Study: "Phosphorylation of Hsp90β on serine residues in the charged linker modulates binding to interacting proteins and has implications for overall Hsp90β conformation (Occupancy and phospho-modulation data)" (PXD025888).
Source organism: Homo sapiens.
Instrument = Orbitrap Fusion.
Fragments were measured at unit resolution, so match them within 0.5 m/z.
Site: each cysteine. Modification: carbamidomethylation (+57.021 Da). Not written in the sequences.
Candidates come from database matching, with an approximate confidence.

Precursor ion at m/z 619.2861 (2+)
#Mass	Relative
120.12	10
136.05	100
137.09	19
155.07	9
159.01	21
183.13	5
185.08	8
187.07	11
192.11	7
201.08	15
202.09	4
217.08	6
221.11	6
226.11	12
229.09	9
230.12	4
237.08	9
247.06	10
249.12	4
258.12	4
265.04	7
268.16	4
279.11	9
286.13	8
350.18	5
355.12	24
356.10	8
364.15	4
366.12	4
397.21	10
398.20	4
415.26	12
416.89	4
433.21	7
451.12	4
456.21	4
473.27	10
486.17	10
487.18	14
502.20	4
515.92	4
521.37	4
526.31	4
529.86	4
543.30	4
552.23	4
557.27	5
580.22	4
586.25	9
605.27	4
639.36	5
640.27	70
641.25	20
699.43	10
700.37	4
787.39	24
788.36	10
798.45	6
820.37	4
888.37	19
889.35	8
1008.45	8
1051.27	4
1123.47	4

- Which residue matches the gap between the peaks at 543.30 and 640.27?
  Peak-to-peak difference 96.97; matches proline (P), residue mass 97.05.

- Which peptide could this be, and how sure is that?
  DAYTFPQEMK[Label:13C(6)15N(2)], 0.99

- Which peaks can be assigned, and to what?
  120.12 [immonium F], 136.05 [immonium Y], 155.07 [y1], 159.01 [a2], 187.07 [b2], 268.16 [y2-H2O], 286.13 [y2], 350.18 [b3], 397.21 [y3-H2O], 415.26 [y3], 433.21 [b4-H2O], 451.12 [b4], 543.30 [y4], 580.22 [b5-H2O], 640.27 [y5], 641.25 [y5 iso1], 787.39 [y6], 788.36 [y6 iso1], 888.37 [y7], 889.35 [y7 iso1]

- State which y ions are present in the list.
  y1, y2, y3, y4, y5, y6 and y7.

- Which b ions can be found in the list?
  b2, b3 and b4.

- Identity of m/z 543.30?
  m/z 543.30 is assigned as y4, that is, the last 4 residues (QEMK), charge 1+.

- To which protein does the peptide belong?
  Hemogen (HEMGN, Q9BXL5), residues 447 to 456.